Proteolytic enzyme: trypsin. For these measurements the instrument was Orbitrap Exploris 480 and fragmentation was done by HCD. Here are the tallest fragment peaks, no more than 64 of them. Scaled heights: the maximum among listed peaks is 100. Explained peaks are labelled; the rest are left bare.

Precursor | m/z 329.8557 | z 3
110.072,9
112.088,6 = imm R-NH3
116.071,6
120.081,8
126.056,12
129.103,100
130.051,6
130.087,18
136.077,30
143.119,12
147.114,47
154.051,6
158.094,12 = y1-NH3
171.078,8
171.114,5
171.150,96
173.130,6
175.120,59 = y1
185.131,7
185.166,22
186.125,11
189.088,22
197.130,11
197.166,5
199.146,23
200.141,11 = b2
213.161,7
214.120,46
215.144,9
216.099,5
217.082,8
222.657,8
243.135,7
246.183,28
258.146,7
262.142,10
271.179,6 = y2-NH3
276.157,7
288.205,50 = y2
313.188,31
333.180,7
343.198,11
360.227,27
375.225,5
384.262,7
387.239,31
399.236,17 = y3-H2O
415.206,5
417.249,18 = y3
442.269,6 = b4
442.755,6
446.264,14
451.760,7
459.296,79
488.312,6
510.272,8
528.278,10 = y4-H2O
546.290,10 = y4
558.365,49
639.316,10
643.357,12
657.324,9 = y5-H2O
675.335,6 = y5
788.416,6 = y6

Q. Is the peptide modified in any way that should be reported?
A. No.

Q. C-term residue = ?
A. R = arginine.

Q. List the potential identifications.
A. AKLEEEIR
Estimated confidence: 0.99

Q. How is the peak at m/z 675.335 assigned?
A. The ion y5 accounts for m/z 675.335: the last 5 residues (EEEIR), charge 1+.

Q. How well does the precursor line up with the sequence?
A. The calculated m/z comes out at 329.8538, for an error of +5.7 ppm.